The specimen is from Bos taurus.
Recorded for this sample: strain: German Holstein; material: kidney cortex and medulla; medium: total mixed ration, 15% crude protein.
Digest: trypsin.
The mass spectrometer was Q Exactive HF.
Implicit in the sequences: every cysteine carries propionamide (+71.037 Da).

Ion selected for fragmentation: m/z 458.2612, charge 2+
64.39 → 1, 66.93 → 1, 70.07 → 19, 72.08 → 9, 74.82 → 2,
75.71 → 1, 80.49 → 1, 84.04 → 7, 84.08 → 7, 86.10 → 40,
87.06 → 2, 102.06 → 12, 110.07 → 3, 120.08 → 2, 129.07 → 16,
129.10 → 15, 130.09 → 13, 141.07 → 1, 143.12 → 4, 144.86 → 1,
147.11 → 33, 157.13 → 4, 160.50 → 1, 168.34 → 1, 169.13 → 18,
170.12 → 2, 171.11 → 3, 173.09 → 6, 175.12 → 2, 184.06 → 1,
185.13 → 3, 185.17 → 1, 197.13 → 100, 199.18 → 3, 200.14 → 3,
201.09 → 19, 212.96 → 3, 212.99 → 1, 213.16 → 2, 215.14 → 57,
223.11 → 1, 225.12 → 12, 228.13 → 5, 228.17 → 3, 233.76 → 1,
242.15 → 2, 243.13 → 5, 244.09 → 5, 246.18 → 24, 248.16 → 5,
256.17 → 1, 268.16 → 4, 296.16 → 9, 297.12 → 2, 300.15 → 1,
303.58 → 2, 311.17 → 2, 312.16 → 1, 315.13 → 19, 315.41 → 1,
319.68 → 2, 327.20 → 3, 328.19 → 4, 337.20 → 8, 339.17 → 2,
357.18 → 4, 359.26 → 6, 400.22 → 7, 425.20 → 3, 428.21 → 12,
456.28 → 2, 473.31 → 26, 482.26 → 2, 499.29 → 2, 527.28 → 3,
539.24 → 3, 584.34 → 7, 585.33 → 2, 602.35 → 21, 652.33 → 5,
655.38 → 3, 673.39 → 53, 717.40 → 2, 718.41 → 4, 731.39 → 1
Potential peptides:
1. EIAENIVK - 99%
Mods: none
Elemental formula: C40H70N10O14
Share of listed intensity explained: 67%
Bonds covered: 6 of 7
Protein: Arginine--tRNA ligase, cytoplasmic (RARS1, A7YW98)
Taxon: Bos taurus
Precursor neutral mass: 914.508 Da
Fragment ions:
ion	m/z
y1	147.11
y2	246.18
y3	359.26
y4	473.31
y5	602.35
y6	673.39
y6²⁺	337.20
b2	243.13
y1-H2O	129.10
y1-NH3	130.09
y2-H2O	228.17
y4-NH3	456.28
y5-H2O	584.34
y5-NH3	585.33
y6-H2O	655.38
y6-H2O²⁺	328.19
b2-H2O	225.12
b3-H2O	296.16
b4-H2O	425.20
b5-H2O	539.24
b6-H2O	652.33
a1	102.06
a2	215.14
int IA-CO	157.13
int AE-CO	173.09
int IA	185.13
int IV-CO	185.17
int NI-CO	200.14
int AE	201.09
int IV	213.16
int NI	228.13
int EN	244.09
int AEN-H2O	297.12
int AEN	315.13
int NIV	327.20
int ENI-H2O	339.17
int ENI	357.18
int IAEN	428.21
immonium V	72.08
immonium E-H2O	84.04
immonium K-NH3	84.08
immonium L/I	86.10
immonium N	87.06